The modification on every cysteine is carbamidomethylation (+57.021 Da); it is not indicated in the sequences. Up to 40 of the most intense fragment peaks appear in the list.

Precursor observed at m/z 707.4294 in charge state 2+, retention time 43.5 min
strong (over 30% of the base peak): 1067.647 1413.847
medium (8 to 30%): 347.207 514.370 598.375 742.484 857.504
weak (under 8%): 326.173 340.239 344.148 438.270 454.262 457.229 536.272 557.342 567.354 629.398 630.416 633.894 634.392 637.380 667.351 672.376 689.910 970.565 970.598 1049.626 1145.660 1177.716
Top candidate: FAKPLDLDLLLR (99%)
Elemental formula: C67H112N16O17 | Theoretical neutral mass: 1412.8391 Da | Explained intensity: 93% | Cleavages seen: 8 of 11 | From protein: 1-deoxy-D-xylulose-5-phosphate synthase (dxs, B8GXC4) | Location: 539-550 | Observed mass: 1412.844 Da
Fragment annotation: y4 514.370; y5 629.398; y6 742.484; y7 857.504; y8 970.598; y9 1067.647; y10^2 598.375; y11^2 633.894; b3 347.207; b5 557.342; b6 672.376; y9-18 1049.626; y10-18 1177.716; p 1413.847; int(PLD) 326.173; int(DLD) 344.148; int(LDLD) 457.229

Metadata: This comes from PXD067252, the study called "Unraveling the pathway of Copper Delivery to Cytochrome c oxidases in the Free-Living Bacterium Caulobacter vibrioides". Sample origin: Caulobacter vibrioides NA1000. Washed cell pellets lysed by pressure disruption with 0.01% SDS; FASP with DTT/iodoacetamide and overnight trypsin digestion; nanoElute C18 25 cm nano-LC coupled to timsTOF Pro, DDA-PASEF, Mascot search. Sample details: strain: NA1000; material: whole cells. The enzyme used for digestion was trypsin. The measurements were made on timsTOF Pro.